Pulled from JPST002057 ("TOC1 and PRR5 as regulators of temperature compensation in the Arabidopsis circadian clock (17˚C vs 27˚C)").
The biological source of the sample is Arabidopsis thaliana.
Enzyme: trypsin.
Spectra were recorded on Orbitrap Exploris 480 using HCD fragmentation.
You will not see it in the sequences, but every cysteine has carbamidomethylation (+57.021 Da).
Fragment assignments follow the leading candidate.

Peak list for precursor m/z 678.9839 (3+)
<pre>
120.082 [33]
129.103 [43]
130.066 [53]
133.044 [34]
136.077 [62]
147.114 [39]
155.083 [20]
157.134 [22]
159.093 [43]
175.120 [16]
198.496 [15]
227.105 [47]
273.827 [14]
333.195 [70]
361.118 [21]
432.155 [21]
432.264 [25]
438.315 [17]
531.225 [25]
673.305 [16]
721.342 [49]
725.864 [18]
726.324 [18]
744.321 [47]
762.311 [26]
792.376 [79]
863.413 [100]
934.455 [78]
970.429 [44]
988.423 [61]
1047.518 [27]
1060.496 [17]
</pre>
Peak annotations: 147.114 -> y1 +K; 333.195 -> y2 +W; 432.264 -> y3 +V; 721.342 -> y5 +CE; 792.376 -> y6 +A; 863.413 -> y7 +A; 934.455 -> y8 +A; 1047.518 -> y9 +L; 361.118 -> b3 +EAC; 988.423 -> b8; 129.103 -> y1-H2O; 744.321 -> b6-H2O; 970.429 -> b8-H2O; 673.305 -> precursor-NH3+++; 227.105 -> internal-PE; 432.155 -> internal-AACE; 133.044 -> imm(C(cam)); 159.093 -> imm(W)
Peptide matches:
- EACKWSPELAAACEVWK (0.99)
Theoretical neutral mass: 2033.9339 Da
Precursor mass error: -2.0 ppm
Matched intensity: 70%
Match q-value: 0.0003
Source protein: Ribulose bisphosphate carboxylase large chain (rbcL, O03042)
Organism: Arabidopsis thaliana
Observed mass: 2033.930 Da